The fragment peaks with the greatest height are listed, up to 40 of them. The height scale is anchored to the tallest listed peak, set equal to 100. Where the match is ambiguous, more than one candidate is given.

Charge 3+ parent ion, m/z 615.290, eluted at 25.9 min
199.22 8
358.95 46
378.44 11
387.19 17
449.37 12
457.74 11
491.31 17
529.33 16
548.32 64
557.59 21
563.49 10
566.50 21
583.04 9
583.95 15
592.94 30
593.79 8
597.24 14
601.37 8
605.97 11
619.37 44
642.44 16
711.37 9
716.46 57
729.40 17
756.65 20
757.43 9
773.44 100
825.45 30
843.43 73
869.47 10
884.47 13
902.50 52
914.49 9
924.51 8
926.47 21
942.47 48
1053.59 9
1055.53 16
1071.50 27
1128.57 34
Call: FEHDLSNVEGPAGTTNR
Confidence: confident
Other possibilities: none found
Modified residues: none | Theoretical neutral mass: 1842.8497 Da | Bond coverage: 11 of 16 | Order not fixed by the main ion series: E2-D4, T14-R17
Peak assignments:
491.31	y4+
548.32	y5+
619.37	y6+
716.46	y7+
358.95	y7++
773.44	y8+
387.19	y8++
902.50	y9+
566.50	y16+++
529.33	b4+
642.44	b5+
729.40	b6+
843.43	b7+
942.47	b8+
1071.50	b9+
1128.57	b10+
601.37	y6-H2O+
378.44	y8-H2O++
884.47	y9-H2O+
592.94	y12-H2O++
711.37	b6-H2O+
825.45	b7-H2O+
924.51	b8-H2O+

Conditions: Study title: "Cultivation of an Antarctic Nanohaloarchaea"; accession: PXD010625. The sample: run type: fraction series; organism: Candidatus Nanohaloarchaeum antarcticus with Halorubrum lacusprofundi (enrichment co-culture); material: cells (whole cell protein extract); extract: SDS-PAGE gel slice, in-gel trypsin digest; fraction: gel slice 175-315 kDa. Peptides were produced with trypsin as the protease. Mass spectrometer: Orbitrap Fusion Lumos. Low-resolution MS/MS; allow 0.5 m/z on fragment masses.